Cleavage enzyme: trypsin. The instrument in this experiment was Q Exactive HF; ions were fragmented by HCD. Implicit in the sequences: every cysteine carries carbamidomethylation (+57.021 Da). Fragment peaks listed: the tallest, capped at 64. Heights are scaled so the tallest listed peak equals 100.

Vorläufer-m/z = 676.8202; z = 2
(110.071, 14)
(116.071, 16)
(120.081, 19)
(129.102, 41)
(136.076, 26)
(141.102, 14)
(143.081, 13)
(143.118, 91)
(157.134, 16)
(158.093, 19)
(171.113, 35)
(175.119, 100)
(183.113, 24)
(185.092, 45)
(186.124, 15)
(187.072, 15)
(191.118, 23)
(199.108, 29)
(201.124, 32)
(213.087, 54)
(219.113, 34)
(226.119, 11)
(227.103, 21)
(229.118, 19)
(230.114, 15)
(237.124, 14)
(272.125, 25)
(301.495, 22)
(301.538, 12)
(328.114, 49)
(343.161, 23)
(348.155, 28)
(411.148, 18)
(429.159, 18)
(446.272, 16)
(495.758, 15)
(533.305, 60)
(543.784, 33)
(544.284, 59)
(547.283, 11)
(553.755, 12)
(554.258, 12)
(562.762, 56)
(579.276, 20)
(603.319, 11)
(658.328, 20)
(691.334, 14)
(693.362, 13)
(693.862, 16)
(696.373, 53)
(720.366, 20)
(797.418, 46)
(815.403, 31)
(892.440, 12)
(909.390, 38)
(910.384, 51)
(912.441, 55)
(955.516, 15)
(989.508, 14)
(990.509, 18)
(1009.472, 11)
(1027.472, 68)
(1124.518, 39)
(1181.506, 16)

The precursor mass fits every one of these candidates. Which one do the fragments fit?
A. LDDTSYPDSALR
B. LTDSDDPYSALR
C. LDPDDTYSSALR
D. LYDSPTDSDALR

It's C: LDPDDTYSSALR. Counting the matched b and y ions gives 5 for A, 2 for B, 10 for C and 1 for D.

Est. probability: 0.99
Peak identities: imm Y = 136.076; y1-17 = 158.093; y1 = 175.119; a2 = 201.124; b2 = 229.118; DPD internal = 328.114; PDDT internal = 429.159; y4 = 446.272; y5 = 533.305; y10-18^2+ = 553.755; y10-17^2+ = 554.258; y10^2+ = 562.762; y6 = 696.373; y7 = 797.418; y8 = 912.441; y9 = 1027.472; y10 = 1124.518